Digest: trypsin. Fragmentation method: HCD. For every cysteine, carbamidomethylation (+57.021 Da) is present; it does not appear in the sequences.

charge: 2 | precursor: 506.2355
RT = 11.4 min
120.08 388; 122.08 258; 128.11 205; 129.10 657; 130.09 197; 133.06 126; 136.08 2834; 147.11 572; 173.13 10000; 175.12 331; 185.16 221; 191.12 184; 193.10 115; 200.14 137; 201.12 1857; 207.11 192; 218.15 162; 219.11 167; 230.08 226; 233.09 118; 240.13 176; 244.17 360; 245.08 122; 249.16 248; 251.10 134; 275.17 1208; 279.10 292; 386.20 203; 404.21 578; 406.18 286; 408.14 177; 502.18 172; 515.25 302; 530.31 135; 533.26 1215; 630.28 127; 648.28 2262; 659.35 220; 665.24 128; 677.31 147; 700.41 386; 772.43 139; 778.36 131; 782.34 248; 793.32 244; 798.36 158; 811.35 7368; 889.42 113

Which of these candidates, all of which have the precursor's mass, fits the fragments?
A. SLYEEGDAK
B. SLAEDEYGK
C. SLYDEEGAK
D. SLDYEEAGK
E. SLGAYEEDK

C: SLYDEEGAK. Matched b and y ion counts: 6 for A, 4 for B, 9 for C, 7 for D and 4 for E.

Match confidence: 0.99
What each peak is: 173.13 (a2) | 811.35 (y7) | 136.08 (immonium Y) | 648.28 (y6) | 201.12 (b2) | 533.26 (y5) | 275.17 (y3) | 129.10 (y1-H2O) | 404.21 (y4) | 147.11 (y1) | 515.25 (y5-H2O) | 279.10 (int. YD) | 406.18 (y7++) | 386.20 (y4-H2O) | 130.09 (y1-NH3) | 408.14 (int. YDE) | 218.15 (y2) | 200.14 (y2-H2O) | 251.10 (int. YD-CO) | 245.08 (int. DE)